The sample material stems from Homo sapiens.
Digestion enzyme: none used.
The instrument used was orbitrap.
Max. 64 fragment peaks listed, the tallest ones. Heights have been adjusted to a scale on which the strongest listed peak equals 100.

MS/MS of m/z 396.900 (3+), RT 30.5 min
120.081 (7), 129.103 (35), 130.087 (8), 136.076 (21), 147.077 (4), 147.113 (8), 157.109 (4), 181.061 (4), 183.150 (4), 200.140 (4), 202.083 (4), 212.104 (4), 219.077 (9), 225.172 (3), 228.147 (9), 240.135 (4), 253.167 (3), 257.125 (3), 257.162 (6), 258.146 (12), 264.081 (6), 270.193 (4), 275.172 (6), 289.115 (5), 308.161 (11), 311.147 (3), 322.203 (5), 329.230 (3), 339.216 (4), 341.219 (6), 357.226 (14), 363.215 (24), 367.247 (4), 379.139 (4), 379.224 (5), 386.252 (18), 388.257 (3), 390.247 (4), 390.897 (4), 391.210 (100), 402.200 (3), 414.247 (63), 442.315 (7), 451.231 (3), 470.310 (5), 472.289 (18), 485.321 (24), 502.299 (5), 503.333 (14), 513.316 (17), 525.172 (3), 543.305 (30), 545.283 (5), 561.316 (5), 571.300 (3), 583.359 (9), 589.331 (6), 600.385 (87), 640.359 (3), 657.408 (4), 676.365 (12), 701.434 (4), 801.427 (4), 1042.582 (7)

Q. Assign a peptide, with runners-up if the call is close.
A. RAYPTPLRSK
Reliability: almost certain, 99%

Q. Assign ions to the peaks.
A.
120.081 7 n/a
129.103 35 y1-H2O
130.087 8 y1-NH3
136.076 21 Imm-Y
147.077 4 n/a
147.113 8 y1
157.109 4 n/a
181.061 4 n/a
183.150 4 n/a
200.140 4 n/a
202.083 4 n/a
212.104 4 n/a
219.077 9 n/a
225.172 3 n/a
228.147 9 b2
240.135 4 n/a
253.167 3 n/a
257.125 3 n/a
257.162 6 n/a
258.146 12 n/a
264.081 6 n/a
270.193 4 internal-LR
275.172 6 n/a
289.115 5 n/a
308.161 11 n/a
311.147 3 n/a
322.203 5 n/a
329.230 3 n/a
339.216 4 internal-LRS-H2O
341.219 6 n/a
357.226 14 internal-LRS
363.215 24 a3
367.247 4 internal-PLR
379.139 4 n/a
379.224 5 n/a
386.252 18 n/a
388.257 3 n/a
390.247 4 y3
390.897 4 prec-H2O 3+
391.210 100 b3
402.200 3 n/a
414.247 63 n/a
442.315 7 n/a
451.231 3 n/a
470.310 5 n/a
472.289 18 n/a
485.321 24 y4-H2O
502.299 5 n/a
503.333 14 y4
513.316 17 n/a
525.172 3 n/a
543.305 30 n/a
545.283 5 n/a
561.316 5 n/a
571.300 3 b5-H2O
583.359 9 y5-NH3
589.331 6 n/a
600.385 87 y5
640.359 3 n/a
657.408 4 n/a
676.365 12 n/a
701.434 4 y6
801.427 4 n/a
1042.582 7 b9

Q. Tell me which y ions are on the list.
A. y1, y3, y4, y5 and y6.

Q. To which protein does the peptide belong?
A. Glycoprotein hormones alpha chain (CGA, P01215), residues 59 to 68.